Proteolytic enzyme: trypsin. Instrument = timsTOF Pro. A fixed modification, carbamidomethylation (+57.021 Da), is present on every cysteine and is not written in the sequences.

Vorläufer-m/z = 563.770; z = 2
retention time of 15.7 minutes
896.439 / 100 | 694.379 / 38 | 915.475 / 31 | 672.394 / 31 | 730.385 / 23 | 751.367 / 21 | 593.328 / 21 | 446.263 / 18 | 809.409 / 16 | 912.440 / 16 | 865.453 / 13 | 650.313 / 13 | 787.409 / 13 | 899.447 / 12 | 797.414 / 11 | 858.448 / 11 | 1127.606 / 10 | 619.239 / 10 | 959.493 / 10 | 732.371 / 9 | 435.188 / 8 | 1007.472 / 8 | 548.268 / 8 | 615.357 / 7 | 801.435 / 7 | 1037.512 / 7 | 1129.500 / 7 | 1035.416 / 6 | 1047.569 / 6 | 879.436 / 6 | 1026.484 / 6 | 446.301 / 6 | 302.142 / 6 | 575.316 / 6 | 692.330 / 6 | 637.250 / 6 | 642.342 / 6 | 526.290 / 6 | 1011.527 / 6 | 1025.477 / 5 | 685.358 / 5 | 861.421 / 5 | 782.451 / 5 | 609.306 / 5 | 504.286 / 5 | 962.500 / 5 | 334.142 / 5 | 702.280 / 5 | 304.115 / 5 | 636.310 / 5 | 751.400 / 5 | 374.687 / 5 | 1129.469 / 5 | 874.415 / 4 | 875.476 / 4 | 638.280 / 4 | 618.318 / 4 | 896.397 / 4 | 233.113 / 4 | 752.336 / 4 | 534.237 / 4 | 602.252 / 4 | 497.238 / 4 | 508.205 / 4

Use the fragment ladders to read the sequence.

Precursor m/z = 563.770, charge = 2+, neutral mass = 1125.525 Da.

The y series goes from the C-terminus, and its starting value is water plus a proton (19.018):
y ion 446.263: +427.245 = residues left unassigned
y ion 593.328: +147.065 = F
y ion 694.379: +101.051 = T
y ion 809.409: +115.030 = D
y ion 896.439: +87.030 = S
y ion 1025.477: +129.038 = E
End of the y ladder to MH+: 101.06 = T

What the steps support is TESDTF<427.245>; they leave the rest open.

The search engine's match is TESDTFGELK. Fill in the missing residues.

The gap of 427.245 is GELK, calculated 427.243.
The peptide's calculated mass is 1125.519 Da.

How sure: 99%
Peaks accounted for: 896.439 = y8 | 694.379 = y6 | 593.328 = y5 | 446.263 = y4 | 809.409 = y7 | 435.188 = TFGE internal | 1007.472 = y9-H2O | 1026.484 = y9 iso1 | 575.316 = y5-H2O | 1025.477 = y9 | 334.142 = FGE internal | 304.115 = SDT internal